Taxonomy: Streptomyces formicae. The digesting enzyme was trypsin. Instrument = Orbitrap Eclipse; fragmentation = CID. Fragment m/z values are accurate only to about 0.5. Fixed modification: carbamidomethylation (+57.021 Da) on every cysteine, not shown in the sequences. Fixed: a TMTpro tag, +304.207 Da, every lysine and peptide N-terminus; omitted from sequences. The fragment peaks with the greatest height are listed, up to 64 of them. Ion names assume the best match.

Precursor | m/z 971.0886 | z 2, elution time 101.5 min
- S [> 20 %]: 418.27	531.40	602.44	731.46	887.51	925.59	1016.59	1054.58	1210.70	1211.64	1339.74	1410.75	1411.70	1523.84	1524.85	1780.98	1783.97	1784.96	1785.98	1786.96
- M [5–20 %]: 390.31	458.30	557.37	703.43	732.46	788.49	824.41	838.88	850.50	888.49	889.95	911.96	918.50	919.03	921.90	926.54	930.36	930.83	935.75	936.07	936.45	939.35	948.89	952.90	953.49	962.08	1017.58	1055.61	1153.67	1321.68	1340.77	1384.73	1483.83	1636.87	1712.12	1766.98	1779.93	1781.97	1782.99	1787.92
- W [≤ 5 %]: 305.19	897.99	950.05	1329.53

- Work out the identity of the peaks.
  458.30,y4
557.37,y5
925.59,y9
1054.58,y10
1153.67,y11
1210.70,y12
1339.74,y13
1410.75,y14
1523.84,y15
418.27,b1
531.40,b2
602.44,b3
731.46,b4
788.49,b5
887.51,b6
1016.59,b7
1384.73,b11
1483.83,b12
1766.98,b15
1321.68,y13-H2O
390.31,a1
703.43,a4
962.08,precursor-H2O 2+
732.46,b4 isotope
888.49,b6 isotope
926.54,y9 isotope
1017.58,b7 isotope
1055.61,y10 isotope
1211.64,y12 isotope
1340.77,y13 isotope
1411.70,y14 isotope
1524.85,y15 isotope

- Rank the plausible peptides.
  LLAEGVEPTGLVGLLR
Chance of being right: 99%
Next best: none in contention

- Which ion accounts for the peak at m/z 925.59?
  The peak at m/z 925.59 is assigned to y9, which represents the last 9 residues (PTGLVGLLR), charge 1+.

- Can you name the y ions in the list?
  y4, y5, y9, y10, y11, y12, y13, y14 and y15.

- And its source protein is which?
  NrtR-regulated ADP-ribosyl-glycohydrolase DraG (KY5_1666c, A0A291Q5G8), residues 175 to 190.

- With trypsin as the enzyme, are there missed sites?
  No missed sites.